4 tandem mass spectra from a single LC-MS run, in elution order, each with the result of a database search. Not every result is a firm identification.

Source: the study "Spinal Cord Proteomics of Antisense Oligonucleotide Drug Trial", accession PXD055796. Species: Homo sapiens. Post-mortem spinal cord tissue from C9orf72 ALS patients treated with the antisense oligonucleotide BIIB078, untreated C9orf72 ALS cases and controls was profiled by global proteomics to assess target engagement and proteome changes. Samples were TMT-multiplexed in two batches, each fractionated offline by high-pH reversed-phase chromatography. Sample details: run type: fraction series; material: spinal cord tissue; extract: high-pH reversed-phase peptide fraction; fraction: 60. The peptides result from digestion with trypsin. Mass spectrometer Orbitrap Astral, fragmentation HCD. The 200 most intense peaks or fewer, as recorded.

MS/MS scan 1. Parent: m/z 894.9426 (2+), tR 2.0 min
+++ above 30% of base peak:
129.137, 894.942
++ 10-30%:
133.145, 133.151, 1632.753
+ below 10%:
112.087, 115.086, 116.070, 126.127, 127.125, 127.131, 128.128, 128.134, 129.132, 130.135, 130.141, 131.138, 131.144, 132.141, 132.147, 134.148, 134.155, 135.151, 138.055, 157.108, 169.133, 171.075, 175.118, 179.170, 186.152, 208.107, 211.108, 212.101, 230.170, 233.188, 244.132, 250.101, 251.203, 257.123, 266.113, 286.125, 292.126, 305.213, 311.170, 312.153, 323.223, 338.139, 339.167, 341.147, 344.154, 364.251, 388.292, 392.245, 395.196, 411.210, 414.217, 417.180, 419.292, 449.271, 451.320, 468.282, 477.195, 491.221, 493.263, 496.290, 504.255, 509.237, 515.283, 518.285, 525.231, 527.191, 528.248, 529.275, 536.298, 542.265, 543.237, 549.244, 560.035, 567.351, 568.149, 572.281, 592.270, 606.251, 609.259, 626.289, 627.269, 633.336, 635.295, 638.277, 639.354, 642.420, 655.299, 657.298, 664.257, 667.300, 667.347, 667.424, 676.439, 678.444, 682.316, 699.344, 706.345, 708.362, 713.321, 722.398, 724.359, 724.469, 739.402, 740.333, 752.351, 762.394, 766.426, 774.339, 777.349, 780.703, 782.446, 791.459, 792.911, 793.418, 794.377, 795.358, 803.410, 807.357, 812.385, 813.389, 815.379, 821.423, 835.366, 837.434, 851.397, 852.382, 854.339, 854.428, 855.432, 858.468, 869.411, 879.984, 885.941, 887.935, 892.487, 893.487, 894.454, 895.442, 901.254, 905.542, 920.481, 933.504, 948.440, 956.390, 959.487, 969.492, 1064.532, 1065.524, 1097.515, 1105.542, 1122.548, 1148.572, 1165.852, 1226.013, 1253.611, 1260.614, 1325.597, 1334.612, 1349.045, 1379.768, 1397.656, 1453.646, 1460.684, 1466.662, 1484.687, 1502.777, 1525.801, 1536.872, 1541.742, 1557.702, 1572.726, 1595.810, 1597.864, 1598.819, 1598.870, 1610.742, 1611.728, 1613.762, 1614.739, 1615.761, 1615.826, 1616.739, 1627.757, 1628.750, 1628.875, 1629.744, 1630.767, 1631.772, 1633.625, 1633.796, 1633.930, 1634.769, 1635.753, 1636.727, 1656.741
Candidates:
#1 [TMTpro]-SGSMGPVGP[Oxidation]P[Oxidation]GPAGER | 75%
Measured neutral mass: 1787.871 Da
Identified fragments:
* 175.118 = y1
* 529.275 = y5
* 699.344 = y7
* 812.385 = y8
* 869.411 = y9
* 1065.524 = y11
* 1122.548 = y12
* 1253.611 = y13
* 1397.656 = y15
* 392.245 = b1
* 449.271 = b2
* 536.298 = b3
* 667.347 = b4
* 724.359 = b5
* 821.423 = b6
* 920.481 = b7
* 1260.614 = b11
* 157.108 = y1-H2O
* 344.154 = y3-NH3
* 682.316 = y7-NH3
* 794.377 = y8-H2O
* 795.358 = y8-NH3
* 851.397 = y9-H2O
* 852.382 = y9-NH3
* 1105.542 = y12-NH3
* 518.285 = b3-H2O
* 706.345 = b5-H2O
* 803.410 = b6-H2O
* 959.487 = b8-H2O
* 364.251 = a1
* 793.418 = a6
* 892.487 = a7
* 885.941 = prec-H2O++
* 894.942 = prec++
* 311.170 = GPVG internal
* 339.167 = P[Oxidation]GPA internal
* 341.147 = GP[Oxidation]P[Oxidation]G internal
* 509.237 = P[Oxidation]P[Oxidation]GPAG internal
* 525.231 = P[Oxidation]GPAGE internal
* 112.087 = immonium R-NH3
* 305.213 = cleaved tag
* 126.127 = reporter ion
* 127.125 = reporter ion
* 127.131 = reporter ion
* 128.128 = reporter ion
* 128.134 = reporter ion
* 129.132 = reporter ion
* 129.137 = reporter ion
* 130.135 = reporter ion
* 130.141 = reporter ion
* 131.138 = reporter ion
* 131.144 = reporter ion
* 132.141 = reporter ion
* 132.147 = reporter ion
* 133.145 = reporter ion
* 133.151 = reporter ion
* 134.148 = reporter ion
* 134.155 = reporter ion
* 135.151 = reporter ion
* 813.389 = y8 M+1
* 893.487 = a7 M+1
* 895.442 = prec++ M+1

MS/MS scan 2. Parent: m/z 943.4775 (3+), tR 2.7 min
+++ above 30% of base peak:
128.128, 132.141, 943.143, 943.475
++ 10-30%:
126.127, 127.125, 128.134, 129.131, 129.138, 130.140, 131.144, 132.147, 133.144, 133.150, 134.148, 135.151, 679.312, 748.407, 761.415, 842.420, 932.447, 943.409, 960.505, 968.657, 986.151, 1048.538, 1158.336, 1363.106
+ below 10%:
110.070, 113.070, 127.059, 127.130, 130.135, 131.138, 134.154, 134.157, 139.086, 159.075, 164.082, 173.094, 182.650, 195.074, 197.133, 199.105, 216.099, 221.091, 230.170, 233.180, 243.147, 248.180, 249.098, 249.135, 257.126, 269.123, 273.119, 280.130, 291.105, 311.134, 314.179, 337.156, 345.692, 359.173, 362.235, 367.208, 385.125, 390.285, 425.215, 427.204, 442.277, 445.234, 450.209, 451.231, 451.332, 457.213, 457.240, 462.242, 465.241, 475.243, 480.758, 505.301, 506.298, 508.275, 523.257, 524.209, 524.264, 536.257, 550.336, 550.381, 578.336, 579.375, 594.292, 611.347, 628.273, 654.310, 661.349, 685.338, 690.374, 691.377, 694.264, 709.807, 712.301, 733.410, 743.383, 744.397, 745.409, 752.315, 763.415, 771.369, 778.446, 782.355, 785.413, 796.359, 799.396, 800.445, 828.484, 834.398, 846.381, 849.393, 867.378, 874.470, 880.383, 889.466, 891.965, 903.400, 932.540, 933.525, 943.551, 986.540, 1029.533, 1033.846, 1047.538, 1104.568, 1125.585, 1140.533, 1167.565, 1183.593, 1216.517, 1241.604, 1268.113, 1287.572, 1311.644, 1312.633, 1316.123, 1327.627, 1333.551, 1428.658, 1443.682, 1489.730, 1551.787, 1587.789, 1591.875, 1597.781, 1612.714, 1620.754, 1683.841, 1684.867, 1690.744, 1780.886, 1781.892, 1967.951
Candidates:
#1 [TMTpro]-EAQGAQASPPPGSSGPGN[Deamidated]ALHC[Carbamidomethyl]K[TMTpro] with an M+1 precursor | 90%
Bond coverage: 13 of 22
Measured neutral mass: 2827.411 Da (M+1 peak)
Identified fragments:
* 611.347 = y2
* 748.407 = y3
* 932.540 = y5
* 1104.568 = y7
* 1489.730 = y12
* 1683.841 = y14
* 842.420 = y14++
* 505.301 = b2
* 690.374 = b4
* 761.415 = b5
* 889.466 = b6
* 960.505 = b7
* 1047.538 = b8
* 1780.886 = b17
* 1029.533 = b8-H2O
* 1551.787 = b14-H2O
* 733.410 = a5
* 943.143 = prec+++
* 257.126 = AQG internal
* 110.070 = immonium H
* 126.127 = reporter ion
* 127.125 = reporter ion
* 127.130 = reporter ion
* 128.128 = reporter ion
* 128.134 = reporter ion
* 129.131 = reporter ion
* 129.138 = reporter ion
* 130.135 = reporter ion
* 130.140 = reporter ion
* 131.138 = reporter ion
* 131.144 = reporter ion
* 132.141 = reporter ion
* 132.147 = reporter ion
* 133.144 = reporter ion
* 133.150 = reporter ion
* 134.148 = reporter ion
* 134.154 = reporter ion
* 134.157 = reporter ion
* 135.151 = reporter ion
* 691.377 = b4 M+1
* 943.475 = prec+++ M+1
* 1048.538 = b8 M+1
* 1781.892 = b17 M+1

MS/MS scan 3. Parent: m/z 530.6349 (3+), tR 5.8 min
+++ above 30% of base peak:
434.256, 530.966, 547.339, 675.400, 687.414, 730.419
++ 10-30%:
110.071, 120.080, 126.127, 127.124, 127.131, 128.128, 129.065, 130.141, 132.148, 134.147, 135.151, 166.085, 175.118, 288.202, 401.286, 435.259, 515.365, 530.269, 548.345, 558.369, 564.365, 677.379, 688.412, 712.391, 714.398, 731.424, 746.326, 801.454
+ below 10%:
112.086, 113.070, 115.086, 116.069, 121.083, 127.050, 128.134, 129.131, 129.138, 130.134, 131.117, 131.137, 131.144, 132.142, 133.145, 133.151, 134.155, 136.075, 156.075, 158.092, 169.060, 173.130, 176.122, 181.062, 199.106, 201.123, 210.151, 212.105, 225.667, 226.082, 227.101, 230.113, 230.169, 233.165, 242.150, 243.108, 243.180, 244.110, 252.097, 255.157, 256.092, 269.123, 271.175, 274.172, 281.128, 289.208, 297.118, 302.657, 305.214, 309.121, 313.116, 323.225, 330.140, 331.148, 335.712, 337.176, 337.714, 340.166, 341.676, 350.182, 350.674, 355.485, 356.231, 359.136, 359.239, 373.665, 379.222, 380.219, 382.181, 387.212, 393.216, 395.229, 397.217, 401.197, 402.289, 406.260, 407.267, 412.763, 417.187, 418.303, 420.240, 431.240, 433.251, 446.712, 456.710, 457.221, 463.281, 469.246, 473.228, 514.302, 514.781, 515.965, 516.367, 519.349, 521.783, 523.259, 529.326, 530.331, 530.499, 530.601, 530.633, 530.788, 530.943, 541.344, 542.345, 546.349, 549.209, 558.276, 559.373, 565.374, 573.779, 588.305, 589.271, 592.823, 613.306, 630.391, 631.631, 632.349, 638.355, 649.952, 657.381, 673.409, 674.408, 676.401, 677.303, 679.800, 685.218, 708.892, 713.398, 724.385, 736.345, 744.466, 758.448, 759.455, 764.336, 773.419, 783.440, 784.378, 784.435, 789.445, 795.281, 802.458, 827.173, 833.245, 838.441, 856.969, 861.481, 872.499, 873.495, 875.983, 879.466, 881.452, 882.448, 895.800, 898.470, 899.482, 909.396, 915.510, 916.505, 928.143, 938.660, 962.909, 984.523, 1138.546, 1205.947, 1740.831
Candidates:
#1 [TMTpro]-ELQNAGDR[Deamidated]LLR | 90%
Bond coverage: 9 of 10
Measured neutral mass: 1588.883 Da
Identified fragments:
* 175.118 = y1
* 288.202 = y2
* 401.286 = y3
* 558.369 = y4
* 730.419 = y6
* 801.454 = y7
* 434.256 = b1
* 547.339 = b2
* 675.400 = b3
* 789.445 = b4
* 158.092 = y1-NH3
* 271.175 = y2-NH3
* 541.344 = y4-NH3
* 783.440 = y7-H2O
* 898.470 = y8-NH3
* 657.381 = b3-H2O
* 899.482 = b6-H2O
* 406.260 = a1
* 519.349 = a2
* 530.633 = prec+++
* 129.065 = AG internal
* 242.150 = LQ internal
* 243.108 = QN internal
* 330.140 = GDR[Deamidated] internal
* 112.086 = immonium R-NH3
* 305.214 = cleaved tag
* 126.127 = reporter ion
* 127.124 = reporter ion
* 127.131 = reporter ion
* 128.128 = reporter ion
* 128.134 = reporter ion
* 129.131 = reporter ion
* 129.138 = reporter ion
* 130.134 = reporter ion
* 130.141 = reporter ion
* 131.137 = reporter ion
* 131.144 = reporter ion
* 132.142 = reporter ion
* 132.148 = reporter ion
* 133.145 = reporter ion
* 133.151 = reporter ion
* 134.147 = reporter ion
* 134.155 = reporter ion
* 135.151 = reporter ion
* 176.122 = y1 M+1
* 244.110 = QN internal M+1
* 289.208 = y2 M+1
* 402.289 = y3 M+1
* 435.259 = b1 M+1
* 542.345 = y4-NH3 M+1
* 548.345 = b2 M+1
* 559.373 = y4 M+1
* 676.401 = b3 M+1
* 731.424 = y6 M+1
* 802.458 = y7 M+1

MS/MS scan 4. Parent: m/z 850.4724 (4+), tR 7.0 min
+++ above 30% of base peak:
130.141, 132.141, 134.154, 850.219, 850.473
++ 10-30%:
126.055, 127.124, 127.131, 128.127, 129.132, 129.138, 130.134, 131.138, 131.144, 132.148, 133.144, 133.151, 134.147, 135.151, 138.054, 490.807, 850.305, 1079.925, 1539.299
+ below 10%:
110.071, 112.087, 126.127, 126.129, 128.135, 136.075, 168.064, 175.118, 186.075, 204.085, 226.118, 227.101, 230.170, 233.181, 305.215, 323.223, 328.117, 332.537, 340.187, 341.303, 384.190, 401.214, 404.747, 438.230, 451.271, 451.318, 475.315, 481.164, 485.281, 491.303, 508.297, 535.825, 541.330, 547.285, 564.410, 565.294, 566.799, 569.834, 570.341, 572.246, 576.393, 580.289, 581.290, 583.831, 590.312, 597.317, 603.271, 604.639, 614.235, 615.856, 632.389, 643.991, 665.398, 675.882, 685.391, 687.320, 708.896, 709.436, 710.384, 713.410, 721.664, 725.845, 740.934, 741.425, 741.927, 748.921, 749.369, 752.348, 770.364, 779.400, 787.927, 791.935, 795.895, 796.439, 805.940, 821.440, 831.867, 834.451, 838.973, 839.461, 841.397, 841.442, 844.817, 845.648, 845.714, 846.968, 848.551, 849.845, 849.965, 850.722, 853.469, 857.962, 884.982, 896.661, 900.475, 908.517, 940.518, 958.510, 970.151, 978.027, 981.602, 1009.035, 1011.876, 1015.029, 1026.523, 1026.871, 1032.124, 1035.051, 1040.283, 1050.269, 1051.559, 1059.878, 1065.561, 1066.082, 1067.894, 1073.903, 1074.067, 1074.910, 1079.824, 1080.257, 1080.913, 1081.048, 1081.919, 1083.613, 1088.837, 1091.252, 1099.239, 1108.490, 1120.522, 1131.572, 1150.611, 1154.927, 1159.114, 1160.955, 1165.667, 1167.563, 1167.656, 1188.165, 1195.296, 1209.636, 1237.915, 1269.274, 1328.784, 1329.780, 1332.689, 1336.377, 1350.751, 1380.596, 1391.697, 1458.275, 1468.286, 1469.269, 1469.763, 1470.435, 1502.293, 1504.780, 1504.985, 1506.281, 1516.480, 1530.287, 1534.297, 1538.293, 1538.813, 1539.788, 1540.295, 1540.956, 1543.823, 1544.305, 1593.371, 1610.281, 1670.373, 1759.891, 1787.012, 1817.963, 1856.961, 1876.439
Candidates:
#1 [TMTpro]-K[TMTpro]QDTGETIELTEDGK[TMTpro]PLEVPER with an M+2 precursor | 90%
Bond coverage: 9 of 21
Measured neutral mass: 3397.860 Da (M+2 peak)
Identified fragments:
* 175.118 = y1
* 401.214 = y3
* 839.461 = y7
* 1328.784 = y9
* 958.510 = y14++
* 490.807 = b3++
* 541.330 = b4++
* 569.834 = b5++
* 741.425 = b8++
* 805.940 = b9++
* 1035.051 = b13++
* 853.469 = b15+++
* 384.190 = y3-NH3
* 821.440 = y7-H2O
* 713.410 = y10-H2O++
* 884.982 = y13-H2O++
* 848.551 = b2-NH3
* 1350.751 = b7-H2O
* 675.882 = b7-H2O++
* 1026.523 = b13-NH3++
* 845.714 = prec-NH3++++
* 112.087 = immonium R-NH3
* 305.215 = cleaved tag
* 126.127 = reporter ion
* 126.129 = reporter ion
* 127.124 = reporter ion
* 127.131 = reporter ion
* 128.127 = reporter ion
* 128.135 = reporter ion
* 129.132 = reporter ion
* 129.138 = reporter ion
* 130.134 = reporter ion
* 130.141 = reporter ion
* 131.138 = reporter ion
* 131.144 = reporter ion
* 132.141 = reporter ion
* 132.148 = reporter ion
* 133.144 = reporter ion
* 133.151 = reporter ion
* 134.147 = reporter ion
* 134.154 = reporter ion
* 135.151 = reporter ion
* 570.341 = b5++ M+1
* 741.927 = b8++ M+1
* 1329.780 = y9 M+1